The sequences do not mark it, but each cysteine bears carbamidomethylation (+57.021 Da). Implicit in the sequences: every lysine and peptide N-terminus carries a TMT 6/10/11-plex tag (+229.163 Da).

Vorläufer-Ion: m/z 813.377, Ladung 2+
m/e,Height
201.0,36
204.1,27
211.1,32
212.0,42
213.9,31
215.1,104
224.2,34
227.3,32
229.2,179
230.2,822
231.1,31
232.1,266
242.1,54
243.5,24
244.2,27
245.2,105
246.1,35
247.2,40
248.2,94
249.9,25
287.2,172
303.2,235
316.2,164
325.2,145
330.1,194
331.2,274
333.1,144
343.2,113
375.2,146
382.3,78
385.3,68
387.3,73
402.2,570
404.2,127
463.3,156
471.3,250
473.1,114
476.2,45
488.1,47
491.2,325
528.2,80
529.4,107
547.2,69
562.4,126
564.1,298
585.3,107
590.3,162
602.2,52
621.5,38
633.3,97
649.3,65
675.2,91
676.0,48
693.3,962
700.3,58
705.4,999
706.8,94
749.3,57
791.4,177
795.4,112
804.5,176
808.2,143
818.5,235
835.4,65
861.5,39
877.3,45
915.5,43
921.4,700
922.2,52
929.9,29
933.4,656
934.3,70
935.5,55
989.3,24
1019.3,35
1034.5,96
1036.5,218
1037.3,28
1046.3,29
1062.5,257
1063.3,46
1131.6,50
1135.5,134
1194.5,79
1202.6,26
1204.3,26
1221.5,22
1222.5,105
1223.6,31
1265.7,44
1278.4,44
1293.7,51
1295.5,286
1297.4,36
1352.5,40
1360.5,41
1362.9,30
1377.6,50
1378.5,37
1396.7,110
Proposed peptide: TCVDIDECATGR
Estimated confidence: 99%
Other candidates: n/a
Bonds covered: 10 of 11
Residues the ladder does not order: G11-R12
Matched peaks:
* 705.4 = b(4)+
* 693.3 = y(6)+
* 921.4 = y(8)+
* 933.4 = b(6)+
* 491.2 = b(2)+
* 564.1 = y(5)+
* 1295.5 = y(11)+
* 331.2 = b(1)+
* 232.1 = y(2)+
* 1062.5 = b(7)+
* 818.5 = b(5)+
* 303.2 = a(1)+
* 1036.5 = y(9)+
* 791.4 = y(7)-NH3+
* 804.5 = precursor-H2O++
* 316.2 = y(3)-NH3+
* 590.3 = b(3)+
* 463.3 = a(2)+
* 333.1 = y(3)+
* 808.2 = y(7)+
* 1135.5 = y(10)+
* 404.2 = y(4)+
* 562.4 = a(3)+
* 1222.5 = b(8)+
* 215.1 = y(2)-NH3+
* 1034.5 = a(7)+
* 675.2 = y(6)-H2O+
* 1194.5 = a(8)+
* 387.3 = y(4)-NH3+
* 934.3 = b(6)+ iso1
* 547.2 = y(5)-NH3+
* 922.2 = y(8)+ iso1
* 1293.7 = b(9)+
* 676.0 = y(6)-H2O+ iso1
* 1063.3 = b(7)+ iso1
* 1278.4 = y(11)-NH3+
* 915.5 = b(6)-H2O+
* 1019.3 = y(9)-NH3+
* 1223.6 = b(8)+ iso1
* 1037.3 = y(9)+ iso1

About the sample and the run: The specimen is from Mus musculus. The digesting enzyme was trypsin. Acquisition instrument: Orbitrap Eclipse. Expect fragment mass errors of up to 0.5 m/z.